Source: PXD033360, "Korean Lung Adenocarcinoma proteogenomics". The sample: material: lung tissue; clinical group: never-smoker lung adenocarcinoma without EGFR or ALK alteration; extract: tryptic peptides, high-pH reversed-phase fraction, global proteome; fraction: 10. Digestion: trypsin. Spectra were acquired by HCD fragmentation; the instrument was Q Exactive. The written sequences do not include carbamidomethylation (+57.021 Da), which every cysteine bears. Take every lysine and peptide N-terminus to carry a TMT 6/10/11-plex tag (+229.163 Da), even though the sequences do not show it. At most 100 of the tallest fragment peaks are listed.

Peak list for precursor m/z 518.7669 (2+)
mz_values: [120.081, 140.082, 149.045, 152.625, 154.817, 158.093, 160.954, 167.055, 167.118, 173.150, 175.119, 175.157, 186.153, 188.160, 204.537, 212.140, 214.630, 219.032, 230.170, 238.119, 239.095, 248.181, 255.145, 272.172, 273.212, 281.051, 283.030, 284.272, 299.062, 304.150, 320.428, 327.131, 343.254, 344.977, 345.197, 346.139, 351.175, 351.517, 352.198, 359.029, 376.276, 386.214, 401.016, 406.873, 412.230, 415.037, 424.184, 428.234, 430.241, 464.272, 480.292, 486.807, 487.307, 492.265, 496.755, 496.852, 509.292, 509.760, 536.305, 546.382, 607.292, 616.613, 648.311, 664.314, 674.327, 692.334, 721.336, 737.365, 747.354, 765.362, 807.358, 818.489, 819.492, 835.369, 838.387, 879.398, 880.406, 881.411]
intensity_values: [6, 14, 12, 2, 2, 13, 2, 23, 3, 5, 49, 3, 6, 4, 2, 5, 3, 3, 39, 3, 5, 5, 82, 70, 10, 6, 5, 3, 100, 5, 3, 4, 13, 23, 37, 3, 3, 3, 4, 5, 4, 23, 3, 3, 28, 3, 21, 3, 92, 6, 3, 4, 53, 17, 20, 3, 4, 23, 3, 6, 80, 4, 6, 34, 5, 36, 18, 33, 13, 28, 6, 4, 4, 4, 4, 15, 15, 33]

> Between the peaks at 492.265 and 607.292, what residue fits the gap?
The gap comes to 115.027. The residue that fits is aspartate (D), residue mass 115.027.

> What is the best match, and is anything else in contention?
  DFDGTPR - 99%

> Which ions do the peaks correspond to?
[(175.119, "y1"), (272.172, "y2"), (430.241, "y4"), (692.334, "y6"), (345.197, "b1"), (492.265, "b2"), (607.292, "b3"), (664.314, "b4"), (765.362, "b5"), (158.093, "y1-17"), (255.145, "y2-17"), (412.230, "y4-18"), (674.327, "y6-18"), (747.354, "b5-18"), (464.272, "a2"), (737.365, "a5"), (509.760, "prec-18^2+"), (120.081, "Imm-F"), (230.170, "cleaved tag")]